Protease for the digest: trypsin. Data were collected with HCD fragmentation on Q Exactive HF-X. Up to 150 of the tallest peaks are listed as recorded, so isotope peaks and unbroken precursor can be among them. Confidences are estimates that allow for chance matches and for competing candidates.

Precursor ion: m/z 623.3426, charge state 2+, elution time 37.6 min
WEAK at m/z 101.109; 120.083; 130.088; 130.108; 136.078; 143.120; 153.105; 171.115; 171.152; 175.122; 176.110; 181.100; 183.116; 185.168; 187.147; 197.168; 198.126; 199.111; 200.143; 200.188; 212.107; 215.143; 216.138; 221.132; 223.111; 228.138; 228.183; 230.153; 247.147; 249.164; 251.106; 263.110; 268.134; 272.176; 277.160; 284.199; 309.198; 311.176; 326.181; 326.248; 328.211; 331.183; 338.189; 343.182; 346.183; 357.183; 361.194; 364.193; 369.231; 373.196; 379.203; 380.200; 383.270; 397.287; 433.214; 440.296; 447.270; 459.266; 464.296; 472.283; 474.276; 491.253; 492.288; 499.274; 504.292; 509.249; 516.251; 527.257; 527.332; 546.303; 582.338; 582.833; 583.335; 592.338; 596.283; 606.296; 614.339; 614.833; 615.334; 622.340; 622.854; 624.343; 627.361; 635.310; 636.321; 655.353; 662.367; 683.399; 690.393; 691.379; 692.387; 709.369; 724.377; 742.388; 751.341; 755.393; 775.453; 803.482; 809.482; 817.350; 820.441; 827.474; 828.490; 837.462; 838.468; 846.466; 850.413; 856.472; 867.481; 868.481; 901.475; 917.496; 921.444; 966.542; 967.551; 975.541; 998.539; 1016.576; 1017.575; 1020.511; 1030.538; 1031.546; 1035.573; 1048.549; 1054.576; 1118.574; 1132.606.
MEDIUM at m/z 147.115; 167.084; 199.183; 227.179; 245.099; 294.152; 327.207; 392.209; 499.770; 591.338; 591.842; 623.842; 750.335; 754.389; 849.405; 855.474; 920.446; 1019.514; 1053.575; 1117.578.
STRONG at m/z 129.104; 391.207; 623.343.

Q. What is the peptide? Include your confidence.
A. KSYLYSIPM[Oxidation]K [99%]

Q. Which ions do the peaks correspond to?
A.
391.21 → y3
129.10 → y1-H2O
623.34 → prec^2
591.34 → prec-CH4SO^2
327.21 → y3-CH4SO
623.84 → prec^2 isotope
855.47 → b7
591.84 → prec-CH4SO^2 isotope
147.12 → y1
754.39 → y6
1117.58 → y9
1053.58 → y9-CH4SO
392.21 → y3 isotope
294.15 → y2
837.46 → b7-H2O
216.14 → b2
690.39 → y6-CH4SO
1030.54 → y8
136.08 → imm Y
373.20 → y3-H2O
130.09 → y1-NH3
867.48 → y7
492.29 → b4
614.83 → prec-NH3^2
856.47 → b7 isotope
101.11 → a1
742.39 → b6
966.54 → y8-CH4SO
1054.58 → y9-CH4SO isotope
364.19 → SYL internal
199.11 → b2-NH3
1118.57 → y9 isotope
827.47 → a7
614.34 → prec-H2O^2
198.13 → b2-H2O
655.35 → b5
379.20 → b3
803.48 → y7-CH4SO
464.30 → a4
230.15 → y2-CH4SO
1031.55 → y8 isotope
504.29 → y4
724.38 → b6-H2O
755.39 → y6 isotope
328.21 → y3-CH4SO isotope
130.11 → y1-H2O isotope
615.33 → prec-NH3^2 isotope
1035.57 → b9-CH4SO
627.36 → a5
527.26 → SYLY internal
624.34 → prec^2 2nd isotope
346.18 → SYL-H2O internal
967.55 → y8-CH4SO isotope
361.19 → b3-H2O
838.47 → b7-H2O isotope
440.30 → y4-CH4SO
474.28 → b4-H2O
868.48 → y7 isotope
Probable second peptide in the scan: ILVAVDGSEQSK/2 at m/z 623.35, with b2 227.18, b3 326.25, b4 397.29, y4 491.25, y6 635.31, y7 750.34, y8 849.41, y9 920.45, y10 1019.51, y11 1132.61